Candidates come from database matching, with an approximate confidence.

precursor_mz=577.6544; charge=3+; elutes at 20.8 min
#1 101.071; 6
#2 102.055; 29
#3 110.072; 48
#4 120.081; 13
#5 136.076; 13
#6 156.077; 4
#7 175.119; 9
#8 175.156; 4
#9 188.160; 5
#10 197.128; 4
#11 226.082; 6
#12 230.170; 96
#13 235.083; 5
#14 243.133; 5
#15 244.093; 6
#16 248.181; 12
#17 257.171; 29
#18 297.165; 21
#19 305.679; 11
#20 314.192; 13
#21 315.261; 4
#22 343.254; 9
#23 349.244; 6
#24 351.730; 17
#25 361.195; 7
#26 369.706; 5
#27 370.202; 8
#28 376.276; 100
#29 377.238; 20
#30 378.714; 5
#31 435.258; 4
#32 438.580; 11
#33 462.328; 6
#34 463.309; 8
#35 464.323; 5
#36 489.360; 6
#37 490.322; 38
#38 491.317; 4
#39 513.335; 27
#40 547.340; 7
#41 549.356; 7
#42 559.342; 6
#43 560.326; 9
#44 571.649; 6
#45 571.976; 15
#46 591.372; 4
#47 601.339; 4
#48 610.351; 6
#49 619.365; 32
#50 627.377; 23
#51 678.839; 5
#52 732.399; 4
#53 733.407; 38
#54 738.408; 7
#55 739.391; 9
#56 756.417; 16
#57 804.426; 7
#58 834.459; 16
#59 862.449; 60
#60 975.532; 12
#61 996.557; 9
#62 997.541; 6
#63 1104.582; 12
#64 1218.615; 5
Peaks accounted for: y1+ +K(+229.16) (376.276), y2+ +H (513.335), y2++ (257.171), y3+ +N (627.377), y3++ (314.192), y4+ +E (756.417), y4++ (378.714), y5++ +L (435.258), b1+ +(+229.16)-F (377.238), b2+ +I (490.322), b3+ +E (619.365), b4+ +N (733.407), b5+ +E (862.449), b6+ +L (975.532), b7+ +E (1104.582), b8+ +N (1218.615), y3-NH3+ (610.351), y3-NH3++ (305.679), y4-H2O+ (738.408), y4-NH3+ (739.391), y4-H2O++ (369.706), y4-NH3++ (370.202), a1+ (349.244), a2+ (462.328), a3+ (591.372), a5+ (834.459), precursor-H2O+++ (571.649), precursor-NH3+++ (571.976), internal-EN-H2O (226.082), internal-IE (243.133), internal-EN (244.093), imm E (102.055), imm H (110.072), imm F (120.081), cleaved tag (230.170)
Candidates:
#1 (+229.16)-FIENELENHK(+229.16) | 99%
PTMs: a TMT 6/10/11-plex tag on the N-terminus and a TMT 6/10/11-plex tag on K10 | Theoretical neutral mass: 1729.9405 Da | Share of listed intensity explained: 77% | From protein: Highly divergent homeobox (HDX, Q5ZKW8) | Protein's organism: Gallus gallus | Observed mass: 1729.941 Da

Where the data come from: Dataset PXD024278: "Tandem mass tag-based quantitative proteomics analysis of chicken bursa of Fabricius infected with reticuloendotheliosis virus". The sample under study is from Gallus gallus. The study examines how reticuloendotheliosis virus infection changes the proteome of the chicken bursa of Fabricius over time. Uninfected control chickens were compared with chickens 7, 14, 21 and 28 days after intraperitoneal infection, three chickens per group, using TMT labelling with all groups pooled in each multiplexed set. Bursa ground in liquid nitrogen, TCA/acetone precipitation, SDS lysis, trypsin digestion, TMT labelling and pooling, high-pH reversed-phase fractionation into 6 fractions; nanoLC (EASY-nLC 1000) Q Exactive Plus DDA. Sample conditions: strain: specific-pathogen-free chicken; material: bursa of Fabricius; fraction: 5. The proteins were cleaved with trypsin. Acquisition: HCD on Q Exactive Plus.